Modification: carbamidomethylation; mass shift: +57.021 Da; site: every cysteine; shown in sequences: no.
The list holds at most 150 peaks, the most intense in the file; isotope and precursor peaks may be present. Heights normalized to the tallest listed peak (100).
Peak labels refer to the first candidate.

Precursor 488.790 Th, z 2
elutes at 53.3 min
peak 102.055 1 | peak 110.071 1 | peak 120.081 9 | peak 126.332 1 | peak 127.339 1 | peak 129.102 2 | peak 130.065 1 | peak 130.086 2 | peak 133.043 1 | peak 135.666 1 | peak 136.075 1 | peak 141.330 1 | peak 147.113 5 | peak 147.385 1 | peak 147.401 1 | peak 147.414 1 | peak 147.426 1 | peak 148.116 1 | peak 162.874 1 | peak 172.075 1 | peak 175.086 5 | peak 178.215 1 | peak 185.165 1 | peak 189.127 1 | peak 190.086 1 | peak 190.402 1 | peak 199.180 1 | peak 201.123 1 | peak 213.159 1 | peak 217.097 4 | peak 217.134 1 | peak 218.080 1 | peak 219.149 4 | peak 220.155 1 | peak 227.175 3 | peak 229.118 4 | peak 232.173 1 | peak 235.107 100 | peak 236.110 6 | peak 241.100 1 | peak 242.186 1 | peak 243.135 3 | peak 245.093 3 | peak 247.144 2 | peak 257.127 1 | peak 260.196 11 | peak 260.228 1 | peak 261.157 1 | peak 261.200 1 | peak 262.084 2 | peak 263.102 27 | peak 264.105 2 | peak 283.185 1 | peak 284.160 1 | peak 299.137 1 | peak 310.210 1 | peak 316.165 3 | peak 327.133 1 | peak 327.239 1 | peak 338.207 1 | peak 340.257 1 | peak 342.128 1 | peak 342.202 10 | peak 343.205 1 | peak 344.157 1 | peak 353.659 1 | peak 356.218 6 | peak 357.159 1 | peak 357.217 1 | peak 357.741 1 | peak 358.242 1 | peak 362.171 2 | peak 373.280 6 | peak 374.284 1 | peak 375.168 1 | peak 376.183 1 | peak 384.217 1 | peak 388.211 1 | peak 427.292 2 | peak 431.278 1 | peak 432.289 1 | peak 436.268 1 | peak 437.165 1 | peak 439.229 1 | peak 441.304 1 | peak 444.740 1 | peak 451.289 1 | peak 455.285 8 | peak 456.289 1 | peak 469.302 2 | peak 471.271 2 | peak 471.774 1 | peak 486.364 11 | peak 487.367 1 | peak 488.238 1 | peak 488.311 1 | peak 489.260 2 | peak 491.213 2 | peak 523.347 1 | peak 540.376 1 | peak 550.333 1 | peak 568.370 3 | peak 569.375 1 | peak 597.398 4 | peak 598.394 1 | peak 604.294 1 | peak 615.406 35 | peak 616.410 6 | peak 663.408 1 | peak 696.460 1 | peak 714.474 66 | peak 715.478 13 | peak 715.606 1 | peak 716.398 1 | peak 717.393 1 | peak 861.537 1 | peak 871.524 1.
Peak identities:
* 147.11 = y1
* 260.20 = y2
* 373.28 = y3
* 486.36 = y4
* 615.41 = y5
* 714.47 = y6
* 357.74 = y6^2+
* 861.54 = y7
* 431.28 = y7^2+
* 263.10 = b2
* 362.17 = b3
* 491.21 = b4
* 604.29 = b5
* 129.10 = y1-18
* 130.09 = y1-17
* 242.19 = y2-18
* 597.40 = y5-18
* 696.46 = y6-18
* 245.09 = b2-18
* 344.16 = b3-18
* 235.11 = a2
* 199.18 = internal LL-28
* 201.12 = internal VE-28
* 219.15 = internal FV-28
* 227.18 = internal LL
* 229.12 = internal VE
* 243.14 = internal EL
* 247.14 = internal FV
* 338.21 = internal ELL-18
* 340.26 = internal LLL
* 342.20 = internal VEL
* 356.22 = internal ELL
* 376.18 = internal FVE
* 455.29 = internal VELL
* 469.30 = internal ELLL
* 102.06 = Imm-E
* 120.08 = Imm-F
* 220.16 = internal FV-28 isotope
* 236.11 = a2 isotope
* 261.20 = y2 isotope
* 264.11 = b2 isotope
* 343.21 = internal VEL isotope
* 357.22 = internal ELL isotope
* 358.24 = y6^2+ isotope
* 374.28 = y3 isotope
* 456.29 = internal VELL isotope
* 487.37 = y4 isotope
* 598.39 = y5-18 isotope
* 616.41 = y5 isotope
* 715.48 = y6 isotope
Plausible peptides:
  DFVELLLK [99%]
Cleavages seen: 7 of 7 | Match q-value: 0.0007 | Order taken from the database: none

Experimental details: Sample details: run type: standard; material: synthetic tryptic peptide pool. Which instrument and fragmentation? Orbitrap Fusion ETD and HCD. Material: synthetic peptides.